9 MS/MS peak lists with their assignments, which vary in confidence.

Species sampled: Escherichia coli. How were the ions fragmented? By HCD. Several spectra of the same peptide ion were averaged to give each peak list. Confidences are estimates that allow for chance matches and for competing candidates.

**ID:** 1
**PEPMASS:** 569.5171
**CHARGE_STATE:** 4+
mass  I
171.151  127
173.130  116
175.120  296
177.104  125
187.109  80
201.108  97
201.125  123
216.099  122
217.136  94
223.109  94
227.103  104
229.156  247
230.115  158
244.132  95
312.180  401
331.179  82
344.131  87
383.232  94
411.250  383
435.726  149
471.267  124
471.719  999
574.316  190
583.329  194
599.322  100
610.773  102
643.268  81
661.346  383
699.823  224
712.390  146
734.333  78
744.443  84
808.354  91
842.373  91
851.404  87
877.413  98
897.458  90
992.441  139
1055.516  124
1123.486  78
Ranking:
1) ISLVVNYDIPMDSESYVHR and a potassium ion in place of a proton (+37.956 Da), position not fixed by the fragments - 99%
Fragment matches: 173.130 a2+, 175.120 y1+, 201.125 b2+, 312.180 y2+, 331.179 y5++, 344.131 int PMD, 411.250 y3+, 574.316 y4+, 610.773 y10++, 661.346 y5+, 877.413 y7+, 992.441 y8+, 1055.516 b9+, 1123.486 y9+

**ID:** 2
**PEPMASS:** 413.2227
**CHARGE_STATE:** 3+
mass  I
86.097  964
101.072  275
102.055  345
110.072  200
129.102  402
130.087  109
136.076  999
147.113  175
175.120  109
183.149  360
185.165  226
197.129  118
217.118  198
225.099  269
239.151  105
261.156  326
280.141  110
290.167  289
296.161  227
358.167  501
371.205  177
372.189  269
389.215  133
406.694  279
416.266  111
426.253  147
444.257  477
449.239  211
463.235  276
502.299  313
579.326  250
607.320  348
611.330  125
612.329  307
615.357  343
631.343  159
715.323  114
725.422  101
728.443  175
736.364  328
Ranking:
1) VRTSYEIQNK - 99%
Fragment matches: 86.097 L/I immonium, 101.072 Q immonium, 102.055 E immonium, 129.102 y1-H2O+, 130.087 y1-NH3+, 136.076 Y immonium, 147.113 y1+, 239.151 b2-NH3+, 261.156 y2+, 371.205 y3-H2O+, 372.189 y3-NH3+, 389.215 y3+, 416.266 a4+, 444.257 b4+, 502.299 y4+, 579.326 a5+, 607.320 b5+, 631.343 y5+, 736.364 b6+

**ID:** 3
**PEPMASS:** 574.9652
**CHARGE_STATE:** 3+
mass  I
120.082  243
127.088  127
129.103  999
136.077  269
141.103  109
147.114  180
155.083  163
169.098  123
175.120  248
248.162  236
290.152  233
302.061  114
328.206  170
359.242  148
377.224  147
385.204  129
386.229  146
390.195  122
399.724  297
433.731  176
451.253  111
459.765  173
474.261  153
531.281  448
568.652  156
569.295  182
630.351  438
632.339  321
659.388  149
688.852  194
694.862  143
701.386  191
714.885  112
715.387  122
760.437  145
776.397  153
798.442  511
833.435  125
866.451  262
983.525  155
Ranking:
1) KY(+43.01)NYKGQPAVGPETK - 99%
Fragment matches: 129.103 y1-H2O+, 136.077 Y immonium, 147.114 y1+, 248.162 y2+, 390.195 b6-H2O++, 399.724 y8++, 474.261 y4+, 531.281 y5+, 569.295 precursor-NH3+++, 630.351 y6+, 694.862 y13++, 701.386 y7+, 798.442 y8+, 983.525 y10+

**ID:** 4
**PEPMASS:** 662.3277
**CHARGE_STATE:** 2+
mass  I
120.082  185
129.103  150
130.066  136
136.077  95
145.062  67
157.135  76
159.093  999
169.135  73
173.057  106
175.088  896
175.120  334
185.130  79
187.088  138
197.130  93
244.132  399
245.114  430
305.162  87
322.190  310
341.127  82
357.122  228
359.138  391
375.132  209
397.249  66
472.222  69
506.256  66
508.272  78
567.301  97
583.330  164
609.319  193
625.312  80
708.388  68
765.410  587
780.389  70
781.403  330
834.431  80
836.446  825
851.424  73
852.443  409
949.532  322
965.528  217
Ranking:
1) DGWLAG(+15.99)VTWFR - 99%
Fragment matches: 120.082 F immonium, 145.062 a2+, 157.135 int LA-CO, 159.093 W immonium, 173.057 b2+, 175.120 y1+, 185.130 int LA, 244.132 int AG(+15.99)V, 305.162 y2-NH3+, 322.190 y2+, 341.127 b3-H2O+, 359.138 b3+, 472.222 b4+, 508.272 y3+, 567.301 y9-H2O++, 609.319 y4+, 708.388 y5+, 781.403 y6+, 834.431 y7-H2O+, 852.443 y7+, 965.528 y8+

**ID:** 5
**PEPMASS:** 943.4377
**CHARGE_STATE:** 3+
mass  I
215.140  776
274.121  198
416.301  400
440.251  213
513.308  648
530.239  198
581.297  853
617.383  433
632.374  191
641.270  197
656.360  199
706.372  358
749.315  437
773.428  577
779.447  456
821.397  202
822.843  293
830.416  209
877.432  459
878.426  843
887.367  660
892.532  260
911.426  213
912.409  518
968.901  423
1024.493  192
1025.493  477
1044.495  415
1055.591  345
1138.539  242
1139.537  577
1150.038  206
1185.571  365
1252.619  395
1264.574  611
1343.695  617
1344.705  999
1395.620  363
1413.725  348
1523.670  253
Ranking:
1) SSFHAYGREMDSEFEYLFTDLRK - 75%
2) SSFHAYGREMDSEFEYIFTDLRK - 15%
Fragment matches (top candidate): 416.301 y3+, 513.308 y4-H2O+, 530.239 b5+, 632.374 y5+, 641.270 b11++, 749.315 b13++, 779.447 y6+, 822.843 b14++, 887.367 b15++, 892.532 y7+, 968.901 b16++, 1055.591 y8+, 1150.038 y18++, 1185.571 y19++

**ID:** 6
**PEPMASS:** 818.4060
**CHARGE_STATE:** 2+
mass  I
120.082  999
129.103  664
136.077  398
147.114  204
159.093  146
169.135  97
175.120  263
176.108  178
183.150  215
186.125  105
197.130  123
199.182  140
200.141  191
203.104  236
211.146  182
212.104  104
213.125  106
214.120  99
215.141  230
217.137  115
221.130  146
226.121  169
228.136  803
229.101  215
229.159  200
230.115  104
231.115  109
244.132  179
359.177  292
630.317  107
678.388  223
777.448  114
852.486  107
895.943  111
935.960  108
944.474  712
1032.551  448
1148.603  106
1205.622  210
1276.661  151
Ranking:
1) (+27.99)-ALM(+15.99)AGNEQVGFDLVK - 99%
Fragment matches: 120.082 F immonium, 129.103 y1-H2O+, 147.114 y1+, 213.125 b2+, 229.159 y2-NH3+, 630.317 y12-NH3++, 678.388 y6+, 777.448 y7+, 1148.603 y10+, 1205.622 y11+, 1276.661 y12+

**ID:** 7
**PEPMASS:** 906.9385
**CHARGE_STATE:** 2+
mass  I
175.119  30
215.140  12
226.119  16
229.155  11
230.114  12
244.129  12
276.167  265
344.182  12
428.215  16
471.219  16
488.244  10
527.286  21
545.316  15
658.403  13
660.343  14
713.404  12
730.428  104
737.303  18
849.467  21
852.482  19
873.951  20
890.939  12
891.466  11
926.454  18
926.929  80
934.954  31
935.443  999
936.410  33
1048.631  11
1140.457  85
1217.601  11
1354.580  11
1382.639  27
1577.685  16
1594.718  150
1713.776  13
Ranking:
1) RLFVVDAFC(+31.99)GANPDTR - 90%
Fragment matches: 175.119 y1+, 276.167 y2+, 471.219 y4-NH3+, 488.244 y4+, 713.404 b6-NH3+, 730.428 b6+

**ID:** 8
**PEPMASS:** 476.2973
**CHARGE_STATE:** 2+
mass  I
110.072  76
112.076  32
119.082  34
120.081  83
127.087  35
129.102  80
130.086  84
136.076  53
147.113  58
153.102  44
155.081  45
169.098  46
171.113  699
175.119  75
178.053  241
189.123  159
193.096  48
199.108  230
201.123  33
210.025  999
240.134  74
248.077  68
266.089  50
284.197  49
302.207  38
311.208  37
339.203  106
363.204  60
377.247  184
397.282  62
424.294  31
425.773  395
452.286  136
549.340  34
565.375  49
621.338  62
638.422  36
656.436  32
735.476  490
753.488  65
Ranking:
1) TPPAAVLLK(+42.01) - 99%
Fragment matches: 171.113 a2+, 189.123 y1+, 199.108 b2+, 240.134 int PAA, 284.197 y2-H2O+, 302.207 y2+, 339.203 int PAAV, 377.247 y7++, 397.282 y3-H2O+, 425.773 y8++, 452.286 int PAAVL, 549.340 int PPAAVL, 565.375 int PAAVLL, 656.436 y6+, 753.488 y7+

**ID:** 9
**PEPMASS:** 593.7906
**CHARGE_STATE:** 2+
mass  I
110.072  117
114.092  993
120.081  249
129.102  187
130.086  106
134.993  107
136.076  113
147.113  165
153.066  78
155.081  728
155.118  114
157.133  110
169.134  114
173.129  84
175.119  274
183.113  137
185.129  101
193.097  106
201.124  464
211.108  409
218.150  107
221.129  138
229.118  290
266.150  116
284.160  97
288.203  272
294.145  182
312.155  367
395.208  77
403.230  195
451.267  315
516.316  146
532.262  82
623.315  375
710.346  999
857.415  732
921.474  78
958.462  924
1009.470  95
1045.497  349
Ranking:
1) (+42.01)-VSTFSGDYIR - 85%
2) (+42.01)-VSTFSGDYLR - 10%
Fragment matches (top candidate): 114.092 a1+, 120.081 F immonium, 136.076 Y immonium, 175.119 y1+, 201.124 a2+, 211.108 b2-H2O+, 229.118 b2+, 288.203 y2+, 451.267 y3+, 623.315 y5+, 710.346 y6+, 857.415 y7+, 958.462 y8+, 1045.497 y9+